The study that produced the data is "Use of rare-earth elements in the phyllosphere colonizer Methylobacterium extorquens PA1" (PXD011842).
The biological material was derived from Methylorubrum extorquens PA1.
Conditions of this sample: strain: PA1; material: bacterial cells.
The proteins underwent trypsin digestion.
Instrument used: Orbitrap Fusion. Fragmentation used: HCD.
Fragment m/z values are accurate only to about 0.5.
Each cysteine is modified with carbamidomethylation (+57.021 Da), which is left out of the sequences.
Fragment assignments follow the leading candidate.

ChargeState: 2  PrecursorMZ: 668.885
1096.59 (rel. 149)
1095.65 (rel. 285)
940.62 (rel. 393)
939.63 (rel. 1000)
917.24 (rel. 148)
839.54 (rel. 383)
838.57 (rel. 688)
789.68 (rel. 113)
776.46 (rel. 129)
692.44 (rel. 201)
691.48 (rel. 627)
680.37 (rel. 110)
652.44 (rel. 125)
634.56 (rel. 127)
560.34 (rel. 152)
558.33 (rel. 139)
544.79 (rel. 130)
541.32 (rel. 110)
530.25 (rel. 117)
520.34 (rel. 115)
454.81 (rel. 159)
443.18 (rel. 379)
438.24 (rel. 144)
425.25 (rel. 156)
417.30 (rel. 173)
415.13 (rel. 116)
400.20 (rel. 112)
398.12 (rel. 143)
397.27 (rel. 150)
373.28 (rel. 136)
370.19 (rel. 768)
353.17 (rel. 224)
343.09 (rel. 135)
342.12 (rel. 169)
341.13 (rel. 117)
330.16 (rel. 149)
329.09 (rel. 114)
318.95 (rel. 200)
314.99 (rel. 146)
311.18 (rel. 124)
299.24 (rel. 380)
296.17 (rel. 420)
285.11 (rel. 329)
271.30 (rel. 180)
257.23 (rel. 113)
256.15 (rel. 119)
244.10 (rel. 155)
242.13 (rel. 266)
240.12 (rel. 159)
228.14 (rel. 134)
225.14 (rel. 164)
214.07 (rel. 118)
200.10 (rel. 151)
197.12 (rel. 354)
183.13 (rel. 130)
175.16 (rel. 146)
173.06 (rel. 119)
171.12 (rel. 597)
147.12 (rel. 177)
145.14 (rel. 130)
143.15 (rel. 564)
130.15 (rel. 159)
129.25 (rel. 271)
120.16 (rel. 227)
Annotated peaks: 147.12 -> y1 +K, 373.28 -> y3 +LI, 520.34 -> y4 +F, 634.56 -> y5 +N, 691.48 -> y6 +G, 838.57 -> y7 +F, 939.63 -> y8 +T, 1095.65 -> y10 +GV, 171.12 -> b2 +GL, 242.13 -> b3 +A, 299.24 -> b4 +G, 129.25 -> y1-H2O, 143.15 -> a2, 271.30 -> a4, 120.16 -> F immonium, 692.44 -> y6 M+1, 839.54 -> y7 M+1, 940.62 -> y8 M+1, 1096.59 -> y10 M+1
Leading candidate: GLAGVTFGNFLIK, 99%
Elemental formula: C64H101N15O16
Calculated monoisotopic mass: 1335.7551 Da
Matched intensity: 46%
Cleavages seen: 10 of 12
Measured neutral mass: 1335.755 Da
Residues the ladder does not order: G1-L2